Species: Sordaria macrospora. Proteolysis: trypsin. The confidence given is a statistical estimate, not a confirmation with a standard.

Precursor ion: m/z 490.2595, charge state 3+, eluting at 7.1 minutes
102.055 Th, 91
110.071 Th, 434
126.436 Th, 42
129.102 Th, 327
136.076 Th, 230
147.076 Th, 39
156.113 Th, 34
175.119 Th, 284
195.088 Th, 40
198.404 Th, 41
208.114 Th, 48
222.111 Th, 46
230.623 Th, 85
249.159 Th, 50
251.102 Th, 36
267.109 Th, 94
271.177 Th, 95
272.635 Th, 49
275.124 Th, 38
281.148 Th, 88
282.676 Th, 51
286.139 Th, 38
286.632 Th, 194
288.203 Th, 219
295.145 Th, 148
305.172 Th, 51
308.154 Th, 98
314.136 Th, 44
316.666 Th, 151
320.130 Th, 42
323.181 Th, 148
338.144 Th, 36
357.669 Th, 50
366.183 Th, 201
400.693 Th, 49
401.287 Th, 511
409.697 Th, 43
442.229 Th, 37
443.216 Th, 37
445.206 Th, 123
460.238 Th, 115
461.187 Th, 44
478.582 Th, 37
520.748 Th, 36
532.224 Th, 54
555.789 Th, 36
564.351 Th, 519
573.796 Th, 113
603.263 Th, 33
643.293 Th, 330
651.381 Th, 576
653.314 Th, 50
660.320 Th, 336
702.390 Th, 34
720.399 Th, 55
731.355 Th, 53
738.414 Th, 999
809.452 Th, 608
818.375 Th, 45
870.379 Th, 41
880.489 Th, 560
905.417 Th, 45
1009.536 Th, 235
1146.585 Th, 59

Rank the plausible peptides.
KGHHEAASSYIIR
Confidence: 99%
Other contenders: none found

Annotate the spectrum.
mz,ion
102.055,immonium E
110.071,immonium H
136.076,immonium Y
175.119,y1
195.088,int GH
222.111,b4-NH3 2+
230.623,b4 2+
251.102,int SY
267.109,int HE
271.177,y2-NH3
275.124,int HH
282.676,y4 2+
286.139,b5-H2O 2+
286.632,b5-NH3 2+
288.203,y2
295.145,b5 2+
305.172,b3-H2O
323.181,b3
338.144,int HEA
357.669,b7-NH3 2+
366.183,b7 2+
400.693,b8-H2O 2+
401.287,y3
409.697,b8 2+
442.229,b4-H2O
443.216,b4-NH3
460.238,b4
461.187,int GHHE
564.351,y4
573.796,y10 2+
643.293,b6-NH3
651.381,y5
660.320,b6
720.399,y6-H2O
731.355,b7
738.414,y6
809.452,y7
818.375,b8
880.489,y8
905.417,b9
1009.536,y9
1146.585,y10

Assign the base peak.
Identity of m/z 738.414: y6 - the last 6 residues (SSYIIR), charge 1+.

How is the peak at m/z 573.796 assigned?
The m/z 573.796 peak is y10 2+, meaning the last 10 residues (HEAASSYIIR), charge 2+.

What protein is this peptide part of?
Carbohydrate kinase PfkB domain-containing protein (SMACR_02593, A0A8S8ZY80), residues 154 to 166.